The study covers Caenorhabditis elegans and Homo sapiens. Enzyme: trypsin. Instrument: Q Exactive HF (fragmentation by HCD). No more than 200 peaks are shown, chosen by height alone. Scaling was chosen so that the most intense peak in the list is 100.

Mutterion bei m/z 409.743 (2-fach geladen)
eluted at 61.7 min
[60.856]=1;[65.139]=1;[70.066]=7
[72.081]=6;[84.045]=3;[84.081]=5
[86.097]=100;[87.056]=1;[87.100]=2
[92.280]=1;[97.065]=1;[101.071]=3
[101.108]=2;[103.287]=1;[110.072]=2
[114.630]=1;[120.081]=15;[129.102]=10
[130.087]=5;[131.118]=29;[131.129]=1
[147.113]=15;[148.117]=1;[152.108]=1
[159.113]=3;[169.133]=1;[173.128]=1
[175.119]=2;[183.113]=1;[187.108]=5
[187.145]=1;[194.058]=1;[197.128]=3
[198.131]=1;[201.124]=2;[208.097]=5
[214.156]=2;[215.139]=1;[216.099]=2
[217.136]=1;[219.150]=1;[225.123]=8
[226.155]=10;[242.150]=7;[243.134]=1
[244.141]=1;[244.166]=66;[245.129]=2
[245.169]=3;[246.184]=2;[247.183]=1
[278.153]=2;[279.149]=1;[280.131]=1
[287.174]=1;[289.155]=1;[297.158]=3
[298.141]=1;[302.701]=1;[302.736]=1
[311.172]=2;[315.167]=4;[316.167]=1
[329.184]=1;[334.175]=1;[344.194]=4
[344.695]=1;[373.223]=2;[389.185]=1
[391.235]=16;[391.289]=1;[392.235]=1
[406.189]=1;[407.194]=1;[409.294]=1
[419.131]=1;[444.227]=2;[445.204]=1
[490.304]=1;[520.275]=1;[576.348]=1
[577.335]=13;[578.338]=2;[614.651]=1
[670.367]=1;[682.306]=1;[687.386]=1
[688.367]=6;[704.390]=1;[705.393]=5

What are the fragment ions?
70.066 imm. P, 72.081 imm. V, 84.045 imm. Q-17, 84.081 imm. K-17, 86.097 imm. L/I, 87.100 imm. L/I isotope, 101.071 imm. Q, 101.108 imm. K, 120.081 imm. F, 129.102 y1-18, 130.087 y1-17, 147.113 y1, 148.117 y1 isotope, 159.113 int SV-28, 187.108 int SV, 214.156 a2, 216.099 int QS, 217.136 int FP-28, 225.123 b2-17, 226.155 y2-18, 242.150 b2, 244.166 y2, 245.129 int FP, 245.169 y2 isotope, 297.158 int QSV-18, 311.172 b3-18, 315.167 int QSV, 316.167 int SVF-18, 329.184 b3, 334.175 int SVF, 344.194 y6-18^2, 344.695 y6-18^2 isotope, 373.223 y3-18, 391.235 y3, 392.235 y3 isotope, 490.304 y4, 577.335 y5, 578.338 y5 isotope, 687.386 y6-18, 688.367 y6-17, 705.393 y6

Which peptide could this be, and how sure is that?
LQSVFPK
Certainty: 99%

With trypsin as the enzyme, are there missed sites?
It has none.

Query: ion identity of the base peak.
m/z 86.097 = imm. L/I; the immonium ion of leucine or isoleucine.

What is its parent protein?
Uncharacterized protein (CELE_W01F3.2, O62390, Caenorhabditis elegans), residues 201 to 207.